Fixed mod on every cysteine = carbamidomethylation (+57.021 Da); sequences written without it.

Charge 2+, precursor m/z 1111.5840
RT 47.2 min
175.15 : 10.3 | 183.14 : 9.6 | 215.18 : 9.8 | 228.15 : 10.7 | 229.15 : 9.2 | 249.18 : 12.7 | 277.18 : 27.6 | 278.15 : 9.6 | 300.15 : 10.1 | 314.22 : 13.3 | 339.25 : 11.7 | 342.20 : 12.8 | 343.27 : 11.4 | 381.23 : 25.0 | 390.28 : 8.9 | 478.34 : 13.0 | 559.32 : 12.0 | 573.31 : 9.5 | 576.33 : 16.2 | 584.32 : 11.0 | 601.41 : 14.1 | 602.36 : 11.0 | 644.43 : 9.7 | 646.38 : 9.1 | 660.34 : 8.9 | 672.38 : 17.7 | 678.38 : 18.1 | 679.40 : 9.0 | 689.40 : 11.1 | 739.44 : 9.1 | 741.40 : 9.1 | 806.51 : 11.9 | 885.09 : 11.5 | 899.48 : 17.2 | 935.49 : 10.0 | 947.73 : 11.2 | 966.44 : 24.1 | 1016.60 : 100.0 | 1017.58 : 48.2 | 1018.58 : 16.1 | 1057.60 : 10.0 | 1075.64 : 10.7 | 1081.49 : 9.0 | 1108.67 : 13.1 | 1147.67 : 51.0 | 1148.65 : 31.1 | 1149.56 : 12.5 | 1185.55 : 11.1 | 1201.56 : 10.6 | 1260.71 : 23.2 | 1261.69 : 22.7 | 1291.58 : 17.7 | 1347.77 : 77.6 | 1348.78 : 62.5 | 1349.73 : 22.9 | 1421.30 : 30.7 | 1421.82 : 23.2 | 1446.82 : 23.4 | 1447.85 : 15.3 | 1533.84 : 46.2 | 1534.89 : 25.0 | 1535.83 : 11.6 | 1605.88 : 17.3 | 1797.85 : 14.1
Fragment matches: 278.15 [y2]; 478.34 [y4]; 678.38 [y6]; 806.51 [y7]; 1016.60 [y9]; 1147.67 [y10]; 1260.71 [y11]; 1347.77 [y12]; 1446.82 [y13]; 1533.84 [y14]; 277.18 [b2]; 390.28 [b3]; 689.40 [b6]; 1075.64 [b10]; 573.31 [y5-H2O]; 660.34 [y6-H2O]; 601.41 [b5-NH3]; 672.38 [b6-NH3]; 1057.60 [b10-H2O]; 249.18 [a2]; 679.40 [y6 iso1]; 1017.58 [y9 iso1]; 1148.65 [y10 iso1]; 1261.69 [y11 iso1]; 1348.78 [y12 iso1]; 1447.85 [y13 iso1]; 1534.89 [y14 iso1]
Leading candidate: IYLNNASVSLMPIQSIEAMK
Probability: 99%
Intensity explained: 59%
Backbone bonds with an ion: 12 of 19
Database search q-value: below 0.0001
From protein: Aminotransferase class V (Nmar_1763, A9A3V9)
Residues: 18-37
Order not shown by the fragments: I1-Y2, N4-A6, P12-I13, S15-I16, E17-A18, M19-K20

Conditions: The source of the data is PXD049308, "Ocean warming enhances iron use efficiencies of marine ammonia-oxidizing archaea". Organism(s): Nitrosopumilus maritimus SCM1. Sample conditions: strain: SCM1; material: whole cells; medium: trace metal clean medium with 1 mM ammonia. Digestion of the proteins employed trypsin. Recorded on Orbitrap Fusion. Fragments were measured at unit resolution, so match them within 0.5 m/z.